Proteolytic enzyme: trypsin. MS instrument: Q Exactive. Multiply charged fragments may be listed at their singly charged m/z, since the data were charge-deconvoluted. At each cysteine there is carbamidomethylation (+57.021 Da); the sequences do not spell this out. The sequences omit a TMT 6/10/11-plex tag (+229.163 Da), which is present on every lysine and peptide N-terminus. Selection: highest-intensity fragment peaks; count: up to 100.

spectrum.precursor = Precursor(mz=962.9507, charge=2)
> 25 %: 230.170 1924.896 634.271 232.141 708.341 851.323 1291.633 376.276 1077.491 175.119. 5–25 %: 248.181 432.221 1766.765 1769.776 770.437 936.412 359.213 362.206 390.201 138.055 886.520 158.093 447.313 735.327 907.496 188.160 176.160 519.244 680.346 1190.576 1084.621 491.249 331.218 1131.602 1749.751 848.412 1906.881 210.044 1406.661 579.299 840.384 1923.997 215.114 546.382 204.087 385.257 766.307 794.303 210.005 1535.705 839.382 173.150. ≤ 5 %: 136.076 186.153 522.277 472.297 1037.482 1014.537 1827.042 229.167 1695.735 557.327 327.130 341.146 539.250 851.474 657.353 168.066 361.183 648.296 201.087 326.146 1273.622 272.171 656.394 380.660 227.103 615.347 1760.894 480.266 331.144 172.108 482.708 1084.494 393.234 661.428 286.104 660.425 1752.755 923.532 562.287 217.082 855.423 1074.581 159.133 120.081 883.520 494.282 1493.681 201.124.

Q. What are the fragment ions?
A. 175.12 -> y1 +R, 232.14 -> y2 +G, 361.18 -> y3 +E, 432.22 -> y4 +A, 648.30 -> y6 +SE, 735.33 -> y7 +S, 848.41 -> y8 +L, 1074.58 -> y10 +LL, 1131.60 -> y11 +G, 1291.63 -> y12 +C, 1406.66 -> y13 +D, 1535.71 -> y14 +E, 390.20 -> b1 +C, 519.24 -> b2 +E, 634.27 -> b3 +D, 794.30 -> b4 +C, 851.32 -> b5 +G, 1077.49 -> b7 +LL, 1190.58 -> b8 +L, 1493.68 -> b11 +SSE, 158.09 -> y1-NH3, 215.11 -> y2-NH3, 1273.62 -> y12-H2O, 362.21 -> a1, 491.25 -> a2, 766.31 -> a4, 1924.90 -> precursor, 331.14 -> int CGL, 230.17 -> intact tag

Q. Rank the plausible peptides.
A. CEDCGLLLSSEAEGR
Match probability: 99%

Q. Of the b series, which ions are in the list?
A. b1, b2, b3, b4, b5, b7, b8 and b11.

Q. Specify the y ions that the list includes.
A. y1, y2, y3, y4, y6, y7, y8, y10, y11, y12, y13 and y14.